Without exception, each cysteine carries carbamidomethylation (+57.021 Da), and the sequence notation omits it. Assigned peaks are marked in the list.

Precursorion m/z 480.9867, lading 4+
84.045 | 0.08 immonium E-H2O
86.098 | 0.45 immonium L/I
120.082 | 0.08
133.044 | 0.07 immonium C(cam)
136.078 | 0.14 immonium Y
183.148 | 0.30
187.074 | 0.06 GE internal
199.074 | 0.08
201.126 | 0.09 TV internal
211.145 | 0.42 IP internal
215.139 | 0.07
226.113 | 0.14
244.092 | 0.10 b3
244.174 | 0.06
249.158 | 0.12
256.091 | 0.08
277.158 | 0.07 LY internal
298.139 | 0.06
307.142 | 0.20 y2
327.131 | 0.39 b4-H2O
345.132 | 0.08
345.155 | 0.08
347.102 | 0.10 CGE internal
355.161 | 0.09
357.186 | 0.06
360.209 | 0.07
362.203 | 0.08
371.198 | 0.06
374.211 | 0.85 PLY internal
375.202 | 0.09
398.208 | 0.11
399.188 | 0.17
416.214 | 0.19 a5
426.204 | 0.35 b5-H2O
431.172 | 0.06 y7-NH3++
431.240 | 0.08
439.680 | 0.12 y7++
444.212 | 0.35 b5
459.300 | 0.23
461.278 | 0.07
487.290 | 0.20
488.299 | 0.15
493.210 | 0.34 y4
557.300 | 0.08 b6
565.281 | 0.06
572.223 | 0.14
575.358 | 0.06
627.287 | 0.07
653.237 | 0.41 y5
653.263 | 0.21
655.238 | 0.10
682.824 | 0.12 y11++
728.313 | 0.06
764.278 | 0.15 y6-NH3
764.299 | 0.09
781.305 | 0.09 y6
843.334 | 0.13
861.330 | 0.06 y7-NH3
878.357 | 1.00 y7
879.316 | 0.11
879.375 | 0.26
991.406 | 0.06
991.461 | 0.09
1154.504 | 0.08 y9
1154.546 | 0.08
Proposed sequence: AGDTVIPLYIPQCGECK, probability 99%
Mods: only the fixed ones
Formula: C83H133N21O27S2
Intensity explained: 61%
Protein: Alcohol dehydrogenase class-3 (ADH5, P11766)
Position in protein: 85-101
Observed mass: 1919.918 Da
Order not shown by the fragments: A1-D3, T4-V5, P7-L8, Y9-I10, G14-E15, C16-K17

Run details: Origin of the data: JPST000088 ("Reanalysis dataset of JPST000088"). The origin of the sample is Homo sapiens. Digestion of the proteins employed trypsin. Data acquired on TripleTOF 5600.